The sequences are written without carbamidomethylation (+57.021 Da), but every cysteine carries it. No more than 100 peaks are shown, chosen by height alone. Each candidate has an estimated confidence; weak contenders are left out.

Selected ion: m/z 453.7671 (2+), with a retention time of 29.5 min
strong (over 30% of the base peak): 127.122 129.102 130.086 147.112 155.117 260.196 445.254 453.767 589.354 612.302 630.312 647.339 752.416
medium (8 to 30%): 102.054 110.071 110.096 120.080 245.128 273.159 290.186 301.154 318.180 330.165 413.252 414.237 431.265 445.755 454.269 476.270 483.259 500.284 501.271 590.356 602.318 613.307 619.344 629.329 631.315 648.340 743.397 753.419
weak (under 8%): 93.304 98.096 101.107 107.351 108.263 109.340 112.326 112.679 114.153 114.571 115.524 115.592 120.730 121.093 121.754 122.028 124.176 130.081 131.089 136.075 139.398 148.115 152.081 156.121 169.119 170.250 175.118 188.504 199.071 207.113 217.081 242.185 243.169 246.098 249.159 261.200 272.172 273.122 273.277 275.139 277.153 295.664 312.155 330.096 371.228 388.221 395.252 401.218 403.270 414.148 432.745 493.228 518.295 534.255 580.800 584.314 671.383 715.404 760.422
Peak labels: 147.112 is y1+; 260.196 is y2+; 476.270 is y4+; 589.354 is y5+; 752.416 is y6+; 155.117 is b1+; 318.180 is b2+; 431.265 is b3+; 518.295 is b4+; 647.339 is b5+; 760.422 is b6+; 129.102 is y1-H2O+; 130.086 is y1-NH3+; 242.185 is y2-H2O+; 243.169 is y2-NH3+; 371.228 is y3-H2O+; 301.154 is b2-NH3+; 413.252 is b3-H2O+; 414.237 is b3-NH3+; 500.284 is b4-H2O+; 501.271 is b4-NH3+; 629.329 is b5-H2O+; 630.312 is b5-NH3+; 743.397 is b6-NH3+; 127.122 is a1+; 290.186 is a2+; 403.270 is a3+; 619.344 is a5+; 445.254 is p-NH3++; 453.767 is p++; 199.071 is internal SE-H2O; 217.081 is internal SE; 249.159 is internal YI-CO; 277.153 is internal YI; 312.155 is internal ISE-H2O; 330.165 is internal ISE; 493.228 is internal YISE; 101.107 is K immonium; 102.054 is E immonium; 136.075 is Y immonium; 131.089 is y1-NH3+ isotope; 148.115 is y1+ isotope; 156.121 is b1+ isotope; 261.200 is y2+ isotope; 445.755 is p-NH3++ isotope; 454.269 is p++ isotope; 590.356 is y5+ isotope; 631.315 is b5-NH3+ isotope; 648.340 is b5+ isotope; 753.419 is y6+ isotope
Proposed peptide: [Delta:H(2)C(2)]-KYISELK
Estimated confidence: 90%
Modified residues: an acetaldehyde adduct on the N-terminus
Precursor error: -2.8 ppm
Cleavages seen: 6 of 6
Species: Flavobacterium johnsoniae

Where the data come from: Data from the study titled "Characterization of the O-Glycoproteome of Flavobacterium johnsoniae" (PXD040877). Organism of origin: Flavobacterium johnsoniae UW101. Digestion of the proteins employed trypsin. Instrument of acquisition: Orbitrap Fusion Lumos.